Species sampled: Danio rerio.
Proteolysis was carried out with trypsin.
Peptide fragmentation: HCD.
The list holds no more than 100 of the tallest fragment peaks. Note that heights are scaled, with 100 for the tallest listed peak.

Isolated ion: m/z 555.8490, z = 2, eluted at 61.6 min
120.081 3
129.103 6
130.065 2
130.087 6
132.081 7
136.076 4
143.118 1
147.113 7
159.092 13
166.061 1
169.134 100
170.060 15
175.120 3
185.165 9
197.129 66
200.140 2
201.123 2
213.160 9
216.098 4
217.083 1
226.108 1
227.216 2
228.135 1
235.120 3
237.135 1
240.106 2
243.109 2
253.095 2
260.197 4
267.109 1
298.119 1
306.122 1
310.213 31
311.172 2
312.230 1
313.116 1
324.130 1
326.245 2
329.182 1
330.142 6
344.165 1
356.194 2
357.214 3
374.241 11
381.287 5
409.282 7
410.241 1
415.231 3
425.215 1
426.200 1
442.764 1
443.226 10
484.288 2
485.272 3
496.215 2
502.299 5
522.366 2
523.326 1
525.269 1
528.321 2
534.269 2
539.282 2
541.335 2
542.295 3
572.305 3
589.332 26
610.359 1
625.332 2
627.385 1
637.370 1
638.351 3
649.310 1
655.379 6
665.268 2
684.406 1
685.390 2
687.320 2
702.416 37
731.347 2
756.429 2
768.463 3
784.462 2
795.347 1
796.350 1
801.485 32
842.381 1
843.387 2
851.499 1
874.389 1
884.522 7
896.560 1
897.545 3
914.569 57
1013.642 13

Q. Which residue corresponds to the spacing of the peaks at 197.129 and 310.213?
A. With a residue mass of 113.084, leucine or isoleucine (L/I) matches the gap of 113.084.

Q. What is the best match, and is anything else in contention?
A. PVLVLSQNIK (0.99)

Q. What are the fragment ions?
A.
y1-H2O 129.103
y1-NH3 130.087
y1 147.113
a2 169.134
internal VL-CO 185.165
b2 197.129
internal NI-CO 200.140
internal LS 201.123
internal VL 213.160
internal SQ 216.098
internal NI 228.135
internal QN 243.109
y2 260.197
b3 310.213
internal LSQ-H2O 311.172
internal VLV 312.230
internal LVL 326.245
internal LSQ 329.182
internal SQN 330.142
internal QNI 356.194
y3-NH3 357.214
y3 374.241
a4 381.287
b4 409.282
internal LSQN 443.226
y4-H2O 484.288
y4-NH3 485.272
y4 502.299
b5 522.366
y5-NH3 572.305
y5 589.332
y6-H2O 684.406
y6-NH3 685.390
y6 702.416
y7-NH3 784.462
y7 801.485
b8 851.499
y8-H2O 896.560
y8-NH3 897.545
y8 914.569
y9 1013.642

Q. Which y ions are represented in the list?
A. y1, y2, y3, y4, y5, y6, y7, y8 and y9.

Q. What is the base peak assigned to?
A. The peak at m/z 169.134 is assigned to a2, which represents the first 2 residues (PV), charge 1+, minus CO.

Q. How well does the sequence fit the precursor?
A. The m/z should be 555.8477 in theory, so the error is +2.3 ppm.